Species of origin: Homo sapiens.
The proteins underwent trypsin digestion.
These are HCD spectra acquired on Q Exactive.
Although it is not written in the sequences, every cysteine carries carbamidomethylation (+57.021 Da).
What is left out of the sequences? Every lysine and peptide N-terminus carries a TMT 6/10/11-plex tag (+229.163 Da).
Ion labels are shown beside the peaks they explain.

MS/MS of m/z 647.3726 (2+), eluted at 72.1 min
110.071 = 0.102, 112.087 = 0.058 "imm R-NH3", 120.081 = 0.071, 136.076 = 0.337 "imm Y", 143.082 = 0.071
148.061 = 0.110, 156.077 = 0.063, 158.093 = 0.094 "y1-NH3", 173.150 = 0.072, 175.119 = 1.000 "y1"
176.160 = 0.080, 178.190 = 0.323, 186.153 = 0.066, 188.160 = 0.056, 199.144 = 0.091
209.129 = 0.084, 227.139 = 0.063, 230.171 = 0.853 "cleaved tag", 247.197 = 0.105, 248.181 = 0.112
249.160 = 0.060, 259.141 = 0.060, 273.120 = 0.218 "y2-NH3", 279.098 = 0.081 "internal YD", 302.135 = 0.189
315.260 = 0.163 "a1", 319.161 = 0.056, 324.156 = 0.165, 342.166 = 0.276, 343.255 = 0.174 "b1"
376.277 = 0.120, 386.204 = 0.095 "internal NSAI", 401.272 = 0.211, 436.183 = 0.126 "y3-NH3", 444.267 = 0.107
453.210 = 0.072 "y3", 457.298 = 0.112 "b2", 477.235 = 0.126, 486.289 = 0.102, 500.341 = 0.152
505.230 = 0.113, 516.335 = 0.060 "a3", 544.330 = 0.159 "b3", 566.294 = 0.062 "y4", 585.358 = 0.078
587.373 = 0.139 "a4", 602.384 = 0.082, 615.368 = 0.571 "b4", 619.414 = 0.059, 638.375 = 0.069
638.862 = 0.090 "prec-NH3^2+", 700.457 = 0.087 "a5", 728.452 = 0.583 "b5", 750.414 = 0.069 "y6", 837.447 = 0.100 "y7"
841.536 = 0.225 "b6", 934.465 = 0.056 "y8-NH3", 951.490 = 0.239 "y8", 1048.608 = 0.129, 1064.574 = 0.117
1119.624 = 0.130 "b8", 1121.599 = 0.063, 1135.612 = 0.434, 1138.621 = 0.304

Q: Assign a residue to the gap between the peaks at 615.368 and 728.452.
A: The separation is 113.084, consistent with leucine or isoleucine (L/I) at residue mass 113.084.

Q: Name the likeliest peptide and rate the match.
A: LNSAIIYDR
Chance of being right: 0.99

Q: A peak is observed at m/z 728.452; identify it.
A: Ion b5 is the peak at m/z 728.452: the first 5 residues (LNSAI), charge 1+.

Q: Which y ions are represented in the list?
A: y1, y3, y4, y6, y7 and y8.